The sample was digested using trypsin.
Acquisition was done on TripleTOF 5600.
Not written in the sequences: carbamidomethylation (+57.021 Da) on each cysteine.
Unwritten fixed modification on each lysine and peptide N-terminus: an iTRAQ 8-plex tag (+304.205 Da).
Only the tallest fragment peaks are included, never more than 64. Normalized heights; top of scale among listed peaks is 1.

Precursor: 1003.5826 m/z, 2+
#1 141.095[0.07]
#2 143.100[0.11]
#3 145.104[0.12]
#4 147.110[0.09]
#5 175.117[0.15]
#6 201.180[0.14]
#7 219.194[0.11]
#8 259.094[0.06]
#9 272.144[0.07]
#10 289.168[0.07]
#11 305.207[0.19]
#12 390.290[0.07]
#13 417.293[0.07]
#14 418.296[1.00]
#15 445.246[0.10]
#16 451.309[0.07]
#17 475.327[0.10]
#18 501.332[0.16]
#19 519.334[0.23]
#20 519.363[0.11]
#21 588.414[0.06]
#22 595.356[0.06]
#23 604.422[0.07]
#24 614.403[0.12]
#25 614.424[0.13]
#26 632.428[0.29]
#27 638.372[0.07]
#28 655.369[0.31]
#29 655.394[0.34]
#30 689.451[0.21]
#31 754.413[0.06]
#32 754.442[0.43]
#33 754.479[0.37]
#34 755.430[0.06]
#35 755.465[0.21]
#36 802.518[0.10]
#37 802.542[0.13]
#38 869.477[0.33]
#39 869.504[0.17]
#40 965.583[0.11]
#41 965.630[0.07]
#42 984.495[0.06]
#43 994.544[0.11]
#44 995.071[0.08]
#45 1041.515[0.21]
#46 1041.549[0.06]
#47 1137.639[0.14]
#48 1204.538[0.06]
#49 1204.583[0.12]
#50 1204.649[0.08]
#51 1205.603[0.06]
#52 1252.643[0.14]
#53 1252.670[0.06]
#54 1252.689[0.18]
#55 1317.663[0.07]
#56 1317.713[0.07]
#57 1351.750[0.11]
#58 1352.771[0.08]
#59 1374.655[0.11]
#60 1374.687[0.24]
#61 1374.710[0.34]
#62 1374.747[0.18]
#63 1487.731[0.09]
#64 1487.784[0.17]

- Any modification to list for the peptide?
  Modifications to report: none.

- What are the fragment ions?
  175.117: y1+; 418.296: b1+; 445.246: y4+; 501.332: b2-H2O+; 519.334: b2+; 604.422: a3+; 614.424: b3-H2O+; 632.428: b3+; 638.372: y6-NH3+; 655.394: y6+; 689.451: b4+; 754.442: y7+; 802.542: b5+; 869.477: y8+; 965.583: b6+; 984.495: y9+; 994.544: p-H2O++; 995.071: p-NH3++; 1041.549: y10+; 1137.639: b8+; 1204.583: y11+; 1252.670: b9+; 1317.663: y12+; 1351.750: b10+; 1374.710: y13+; 1487.784: y14+

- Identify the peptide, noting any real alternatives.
  ITIGLYGDDVPIGVNR (99%)

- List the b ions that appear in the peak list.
  b1, b2, b3, b4, b5, b6, b8, b9 and b10.